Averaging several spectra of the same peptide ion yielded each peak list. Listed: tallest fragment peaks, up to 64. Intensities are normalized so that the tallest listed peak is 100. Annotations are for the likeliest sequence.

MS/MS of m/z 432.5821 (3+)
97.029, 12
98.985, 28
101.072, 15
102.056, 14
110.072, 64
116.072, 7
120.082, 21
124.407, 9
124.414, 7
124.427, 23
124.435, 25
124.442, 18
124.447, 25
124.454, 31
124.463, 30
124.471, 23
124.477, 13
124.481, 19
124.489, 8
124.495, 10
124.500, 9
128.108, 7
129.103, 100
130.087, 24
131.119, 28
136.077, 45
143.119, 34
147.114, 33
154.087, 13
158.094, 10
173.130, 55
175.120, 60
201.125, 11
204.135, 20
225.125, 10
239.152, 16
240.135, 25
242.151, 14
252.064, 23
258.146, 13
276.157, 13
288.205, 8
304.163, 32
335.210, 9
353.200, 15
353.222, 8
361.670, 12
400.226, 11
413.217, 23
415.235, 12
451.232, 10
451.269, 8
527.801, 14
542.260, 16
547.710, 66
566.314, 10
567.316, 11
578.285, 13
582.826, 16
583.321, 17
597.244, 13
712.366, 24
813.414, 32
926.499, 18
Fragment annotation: immonium Q 101.07, immonium E 102.06, immonium H 110.07, y1-18 129.10, y1-17 130.09, y1 147.11, b2-17 225.13, b2 242.15, y2-18 258.15, y2 276.16, b3-17 353.22, y3 413.22, y9^2 527.80, y4 542.26, b10-18^2 566.31, y10-18^2 582.83, y10-17^2 583.32, y6 712.37, y7 813.41, y8 926.50
First choice: LQKLTGLEHEK, probability 0.99
PTMs: none
From protein: DNA gyrase subunit A (gyrA, P0AES4)
Location: 463-473
Order not shown by the fragments: L1-Q2, G6-L7

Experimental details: The sample comes from Escherichia coli. Precursor fragmentation: HCD.